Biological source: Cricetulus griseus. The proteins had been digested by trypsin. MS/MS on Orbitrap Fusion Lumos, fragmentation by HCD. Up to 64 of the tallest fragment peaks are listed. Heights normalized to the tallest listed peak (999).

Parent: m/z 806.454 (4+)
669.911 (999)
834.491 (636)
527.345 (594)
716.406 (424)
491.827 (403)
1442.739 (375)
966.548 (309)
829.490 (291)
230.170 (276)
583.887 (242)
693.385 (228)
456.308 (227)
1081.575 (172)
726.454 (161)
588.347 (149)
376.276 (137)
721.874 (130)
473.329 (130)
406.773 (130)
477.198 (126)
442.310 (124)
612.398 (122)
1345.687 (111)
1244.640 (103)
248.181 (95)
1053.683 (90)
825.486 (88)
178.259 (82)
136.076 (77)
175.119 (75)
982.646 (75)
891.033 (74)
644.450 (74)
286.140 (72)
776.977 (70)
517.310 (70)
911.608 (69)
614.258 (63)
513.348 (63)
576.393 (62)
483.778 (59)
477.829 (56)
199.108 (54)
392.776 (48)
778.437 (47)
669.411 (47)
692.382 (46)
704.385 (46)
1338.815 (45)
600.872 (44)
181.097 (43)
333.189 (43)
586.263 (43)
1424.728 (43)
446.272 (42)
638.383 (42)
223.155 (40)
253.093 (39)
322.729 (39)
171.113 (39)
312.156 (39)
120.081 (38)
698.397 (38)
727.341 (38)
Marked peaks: 669.911 is b10++ | 834.491 is b13++ | 527.345 is b7++ | 716.406 is y7+ | 491.827 is b6++ | 1442.739 is y13+ | 966.548 is y9+ | 829.490 is y8+ | 230.170 is whole tag | 583.887 is b8++ | 456.308 is b5++ | 1081.575 is y10+ | 726.454 is b11++ | 588.347 is y6+ | 721.874 is y13++ | 406.773 is b4++ | 477.198 is internal PTYD | 612.398 is b9++ | 1345.687 is y12+ | 1244.640 is y11+ | 1053.683 is b7+ | 825.486 is b13-H2O++ | 136.076 is imm Y | 175.119 is y1+ | 982.646 is b6+ | 891.033 is b14++ | 644.450 is b2+ | 286.140 is internal LGD | 776.977 is b12++ | 517.310 is y5+ | 911.608 is b5+ | 614.258 is internal PTYDH | 483.778 is y9++ | 199.108 is internal PT | 1338.815 is b10+ | 181.097 is internal PT-H2O | 333.189 is y3+ | 1424.728 is y13-H2O+ | 446.272 is y4+ | 253.093 is internal DH | 322.729 is b2++ | 171.113 is internal AV | 698.397 is y7-H2O+ | 727.341 is internal PTYDHI
Call: [TMT6plex]-GK[TMT6plex]PAVAALGDLTDLPTYDHIQAALASR
Assignment confidence: high, 99%
Runners-up: none found
Chemical formula: C138[13C]8H238N36[15N]2O43; Bonds covered: 23 of 26; Observed mass: 3221.787 Da